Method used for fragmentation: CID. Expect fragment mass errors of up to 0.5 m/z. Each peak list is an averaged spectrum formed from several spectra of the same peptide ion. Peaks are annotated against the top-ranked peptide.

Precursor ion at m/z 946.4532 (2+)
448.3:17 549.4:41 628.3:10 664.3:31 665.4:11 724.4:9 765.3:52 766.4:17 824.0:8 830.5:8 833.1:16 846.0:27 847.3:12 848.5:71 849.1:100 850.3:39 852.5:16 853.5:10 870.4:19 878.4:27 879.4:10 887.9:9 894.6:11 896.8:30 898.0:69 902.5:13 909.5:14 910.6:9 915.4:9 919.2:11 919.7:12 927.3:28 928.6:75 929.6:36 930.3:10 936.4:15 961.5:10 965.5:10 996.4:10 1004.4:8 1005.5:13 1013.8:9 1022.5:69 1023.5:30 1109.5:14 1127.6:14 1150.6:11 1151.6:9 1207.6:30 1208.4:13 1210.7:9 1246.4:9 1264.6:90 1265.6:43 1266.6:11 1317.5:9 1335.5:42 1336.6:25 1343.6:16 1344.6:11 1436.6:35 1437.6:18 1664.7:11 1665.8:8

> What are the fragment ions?
y4 (448.3), y5 (549.4), y6 (664.3), y7 (765.3), y8 (878.4), y9 (965.5), y10 (1022.5), y11 (1150.6), y12 (1207.6), y13 (1264.6), y14 (1335.5), y15 (1436.6), y17 (1664.7), y17^2+ (833.1), b6 (628.3), b9 (870.4), b10 (927.3), b12 (1127.6), b14 (1343.6), y17-H2O^2+ (824.0), b8-H2O (724.4), b9-H2O (852.5), b10-H2O (909.5), b11-H2O (996.4), b12-H2O (1109.5), b13-H2O (1210.7), y6 isotope (665.4), y7 isotope (766.4), b9-H2O isotope (853.5), y8 isotope (879.4), b10-H2O isotope (910.6), y10 isotope (1023.5), y11 isotope (1151.6), y12 isotope (1208.4), y13 isotope (1265.6), y14 isotope (1336.6), b14 isotope (1344.6), y15 isotope (1437.6), y17 isotope (1665.8)

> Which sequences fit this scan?
#1 VQDLTAGGQGSLTDTGSER (secure)

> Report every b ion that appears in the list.
b6, b9, b10, b12 and b14.

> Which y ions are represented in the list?
y4, y5, y6, y7, y8, y9, y10, y11, y12, y13, y14, y15 and y17.